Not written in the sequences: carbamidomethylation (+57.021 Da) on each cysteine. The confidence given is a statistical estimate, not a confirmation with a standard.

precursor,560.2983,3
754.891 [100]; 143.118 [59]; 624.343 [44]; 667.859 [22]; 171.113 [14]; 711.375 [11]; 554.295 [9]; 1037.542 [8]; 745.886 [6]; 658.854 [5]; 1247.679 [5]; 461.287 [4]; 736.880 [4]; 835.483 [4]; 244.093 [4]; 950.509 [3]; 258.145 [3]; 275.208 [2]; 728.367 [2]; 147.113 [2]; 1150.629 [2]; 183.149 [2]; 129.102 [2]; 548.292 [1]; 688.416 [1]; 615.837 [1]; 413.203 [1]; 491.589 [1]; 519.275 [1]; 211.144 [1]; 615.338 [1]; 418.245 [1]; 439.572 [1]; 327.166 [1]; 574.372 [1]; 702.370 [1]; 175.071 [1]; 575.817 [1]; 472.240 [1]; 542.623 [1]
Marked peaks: {"147.113": "y1", "275.208": "y2", "461.287": "y3", "574.372": "y4", "688.416": "y5", "835.483": "y6", "418.245": "y6^2+", "950.509": "y7", "1037.542": "y8", "519.275": "y8^2+", "1150.629": "y9", "575.817": "y9^2+", "1247.679": "y10", "624.343": "y10^2+", "667.859": "y11^2+", "711.375": "y12^2+", "754.891": "y13^2+", "171.113": "b2", "258.145": "b3", "129.102": "y1-18", "615.338": "y10-18^2+", "658.854": "y11-18^2+", "702.370": "y12-18^2+", "745.886": "y13-18^2+", "327.166": "b4-18", "143.118": "a2", "554.295": "precursor-18^3+", "175.071": "internal SS", "183.149": "internal PL-28", "211.144": "internal PL", "413.203": "internal PLSD", "615.837": "y10-18^2+ M+1"}
Hits:
1. GISSSPLSDFNIWKK | 99%
Mods: none
Mass error: +0.3 ppm
Bonds covered: 13 of 14
Observed mass: 1677.873 Da
Residues the ladder does not order: G1-I2

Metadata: Fragmentation used: HCD. The peptides are synthetic standards.